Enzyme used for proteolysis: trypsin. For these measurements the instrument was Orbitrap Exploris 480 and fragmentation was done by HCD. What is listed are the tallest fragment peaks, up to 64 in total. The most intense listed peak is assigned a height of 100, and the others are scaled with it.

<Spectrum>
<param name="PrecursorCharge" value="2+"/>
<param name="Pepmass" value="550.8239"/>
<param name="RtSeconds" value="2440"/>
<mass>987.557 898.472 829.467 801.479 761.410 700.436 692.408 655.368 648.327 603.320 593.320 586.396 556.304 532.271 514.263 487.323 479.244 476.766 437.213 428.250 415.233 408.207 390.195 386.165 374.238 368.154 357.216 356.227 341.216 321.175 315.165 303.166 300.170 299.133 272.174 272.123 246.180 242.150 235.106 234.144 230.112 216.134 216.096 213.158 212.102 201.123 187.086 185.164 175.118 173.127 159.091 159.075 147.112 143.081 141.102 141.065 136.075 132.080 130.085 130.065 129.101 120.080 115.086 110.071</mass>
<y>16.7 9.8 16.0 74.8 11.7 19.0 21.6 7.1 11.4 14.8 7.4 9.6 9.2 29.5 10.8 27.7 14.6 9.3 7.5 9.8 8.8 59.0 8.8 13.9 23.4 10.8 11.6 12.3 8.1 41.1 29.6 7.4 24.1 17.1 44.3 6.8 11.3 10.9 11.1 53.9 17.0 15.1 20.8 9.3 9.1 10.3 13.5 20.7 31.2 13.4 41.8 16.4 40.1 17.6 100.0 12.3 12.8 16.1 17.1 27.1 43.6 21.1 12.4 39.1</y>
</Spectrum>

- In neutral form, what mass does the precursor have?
  1099.633 Da, calculated as (m/z − 1.00728) × 2.

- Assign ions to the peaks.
  147.11 → y1 +K
246.18 → y2 +V
374.24 → y3 +Q
487.32 → y4 +I
586.40 → y5 +V
700.44 → y6 +N
801.48 → y7 +T
987.56 → y8 +W
300.17 → b2 +IW
129.10 → y1-H2O
130.09 → y1-NH3
356.23 → y3-H2O
357.22 → y3-NH3
272.17 → a2
315.17 → internal-TNV
341.22 → internal-VIQ
428.25 → internal-TNVI
159.09 → imm. W

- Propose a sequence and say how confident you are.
  IWTNVIQVK - 99%

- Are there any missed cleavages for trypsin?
  Missed sites: 0.